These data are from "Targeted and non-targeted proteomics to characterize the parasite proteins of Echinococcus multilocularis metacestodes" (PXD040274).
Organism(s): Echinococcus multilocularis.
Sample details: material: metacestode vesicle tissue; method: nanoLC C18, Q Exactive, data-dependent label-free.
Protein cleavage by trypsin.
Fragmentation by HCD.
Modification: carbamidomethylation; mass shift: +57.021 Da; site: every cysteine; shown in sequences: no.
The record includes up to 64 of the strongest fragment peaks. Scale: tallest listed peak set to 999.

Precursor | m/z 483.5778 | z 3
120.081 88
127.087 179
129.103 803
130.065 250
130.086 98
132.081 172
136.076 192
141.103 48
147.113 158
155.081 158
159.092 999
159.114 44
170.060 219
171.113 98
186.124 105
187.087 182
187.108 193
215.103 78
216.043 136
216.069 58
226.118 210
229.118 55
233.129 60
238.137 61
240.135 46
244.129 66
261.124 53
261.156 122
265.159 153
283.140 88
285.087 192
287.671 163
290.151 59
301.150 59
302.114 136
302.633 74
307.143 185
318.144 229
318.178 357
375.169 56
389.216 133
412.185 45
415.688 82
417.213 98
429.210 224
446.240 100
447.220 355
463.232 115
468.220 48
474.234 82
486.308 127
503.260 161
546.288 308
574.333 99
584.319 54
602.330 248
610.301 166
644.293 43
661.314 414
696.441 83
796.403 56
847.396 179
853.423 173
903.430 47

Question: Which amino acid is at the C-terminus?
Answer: Lysine, K.

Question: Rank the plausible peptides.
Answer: GKGPYVWDVEGNK
Certainty: 99%

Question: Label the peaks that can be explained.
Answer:
147.113: y1
261.156: y2
318.178: y3
447.220: y4
546.288: y5
661.314: y6
847.396: y7
186.124: b2
503.260: b5
602.330: b6
903.430: b8
129.103: y1-18
130.086: y1-17
244.129: y2-17
301.150: y3-17
429.210: y4-18
644.293: y6-17
415.688: y7-17^2
226.118: b3-17
584.319: b6-18
574.333: a6
127.087: internal-GP-28
155.081: internal-GP
187.108: internal-DV-28
215.103: internal-DV
229.118: internal-VE
233.129: internal-PY-28
261.124: internal-PY
302.114: internal-WD
318.144: internal-GPY
417.213: internal-GPYV
446.240: internal-KGPY
136.076: Imm-Y
159.092: Imm-W
Probably co-isolated: IGSVFGVCK (2+, m/z 483.76): b2 171.113, y2 307.143, y4 463.232, y5 610.301, y7 796.403, y8 853.423